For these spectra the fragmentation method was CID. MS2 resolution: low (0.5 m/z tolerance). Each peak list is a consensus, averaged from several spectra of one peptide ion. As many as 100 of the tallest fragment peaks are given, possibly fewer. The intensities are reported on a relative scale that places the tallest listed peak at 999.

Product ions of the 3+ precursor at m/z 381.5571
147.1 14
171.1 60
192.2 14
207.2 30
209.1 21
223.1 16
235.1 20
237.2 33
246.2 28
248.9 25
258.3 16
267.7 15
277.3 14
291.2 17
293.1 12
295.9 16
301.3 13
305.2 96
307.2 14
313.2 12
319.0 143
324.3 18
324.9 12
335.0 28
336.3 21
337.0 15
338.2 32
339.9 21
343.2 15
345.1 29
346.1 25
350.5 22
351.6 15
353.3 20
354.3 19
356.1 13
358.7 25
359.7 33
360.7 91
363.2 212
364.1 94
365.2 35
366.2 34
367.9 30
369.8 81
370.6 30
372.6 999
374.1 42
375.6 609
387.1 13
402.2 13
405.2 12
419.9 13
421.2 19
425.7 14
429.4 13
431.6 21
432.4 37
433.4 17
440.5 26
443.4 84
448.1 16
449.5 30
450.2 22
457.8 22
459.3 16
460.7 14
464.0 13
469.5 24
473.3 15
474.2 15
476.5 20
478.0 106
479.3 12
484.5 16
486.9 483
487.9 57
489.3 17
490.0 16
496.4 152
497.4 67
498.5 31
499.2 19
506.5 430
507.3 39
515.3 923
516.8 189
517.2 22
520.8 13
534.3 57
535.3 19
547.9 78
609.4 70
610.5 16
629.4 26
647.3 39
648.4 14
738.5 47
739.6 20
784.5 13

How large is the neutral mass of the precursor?
By the relation M = (m/z − 1.00728) × 3, M is 1141.649 Da.

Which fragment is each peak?
246.2: y2 +VK; 496.4: y4 +IH; 609.4: y5 +I; 305.2: y5^2; 738.5: y6 +E; 369.8: y6^2; 443.4: y7^2 +F; 486.9: y8^2 +S; 515.3: y9^2 +G; 171.1: b2 +LG; 534.3: b5 +SFE; 647.3: b6 +I; 360.7: y6-H2O^2; 478.0: y8-H2O^2; 506.5: y9-H2O^2; 375.6: p-H2O^3; 497.4: y4+i; 535.3: b5+i; 610.5: y5+i; 648.4: b6+i; 739.6: y6+i

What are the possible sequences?
LGSFEIIHVK - very strong, 99%

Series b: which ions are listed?
b2, b5 and b6.

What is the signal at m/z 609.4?
The identity of the m/z 609.4 peak is y5: the last 5 residues (IIHVK), charge 1+.

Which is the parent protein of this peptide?
Small ribosomal subunit protein eS4B (rps402, Q9USW5), residues 202 to 211; number of other genes with the same peptide: 2.